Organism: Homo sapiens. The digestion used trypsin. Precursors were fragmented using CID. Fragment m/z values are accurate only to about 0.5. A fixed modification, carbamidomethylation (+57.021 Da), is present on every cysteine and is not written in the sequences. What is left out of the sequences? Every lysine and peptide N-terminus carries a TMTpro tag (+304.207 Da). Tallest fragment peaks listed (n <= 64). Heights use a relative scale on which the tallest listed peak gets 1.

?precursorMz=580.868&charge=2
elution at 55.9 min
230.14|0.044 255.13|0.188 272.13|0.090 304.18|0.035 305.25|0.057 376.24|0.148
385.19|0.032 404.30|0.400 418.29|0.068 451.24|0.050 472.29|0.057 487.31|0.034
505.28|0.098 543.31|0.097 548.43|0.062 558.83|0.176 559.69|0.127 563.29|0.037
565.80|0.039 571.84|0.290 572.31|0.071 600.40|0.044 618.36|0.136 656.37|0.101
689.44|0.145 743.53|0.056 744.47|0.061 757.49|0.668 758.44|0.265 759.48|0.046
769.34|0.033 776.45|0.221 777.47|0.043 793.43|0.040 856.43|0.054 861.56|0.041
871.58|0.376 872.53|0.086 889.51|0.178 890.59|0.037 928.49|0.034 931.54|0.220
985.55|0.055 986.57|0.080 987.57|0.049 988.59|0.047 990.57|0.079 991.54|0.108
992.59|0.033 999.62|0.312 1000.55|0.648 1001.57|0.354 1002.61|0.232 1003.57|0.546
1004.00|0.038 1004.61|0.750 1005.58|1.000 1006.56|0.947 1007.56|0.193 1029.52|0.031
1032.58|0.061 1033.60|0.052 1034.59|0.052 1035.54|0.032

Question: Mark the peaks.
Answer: y(7) at 757.49; b(1) at 404.30; b(6)-H2O at 871.58; precursor-H2O²⁺ at 571.84; b(5) at 776.45; y(2)-NH3 at 255.13; b(6) at 889.51; a(1) at 376.24; b(4) at 689.44; b(3) at 618.36; y(6) at 656.37; b(2) at 505.28; y(5) at 543.31; y(2) at 272.13; b(6)-H2O iso1 at 872.53; b(7) at 986.57; y(4) at 472.29; b(7) iso1 at 987.57; b(3)-H2O at 600.40; b(5) iso1 at 777.47; a(6) at 861.56; b(6) iso1 at 890.59; b(2)-H2O at 487.31; y(3) at 385.19

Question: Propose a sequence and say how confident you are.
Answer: VTIASLPR 99%

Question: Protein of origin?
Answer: Inositol 1,4,5-triphosphate receptor associated 2 (IRAG2, Q12912), residues 374 to 381.

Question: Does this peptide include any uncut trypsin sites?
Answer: Zero.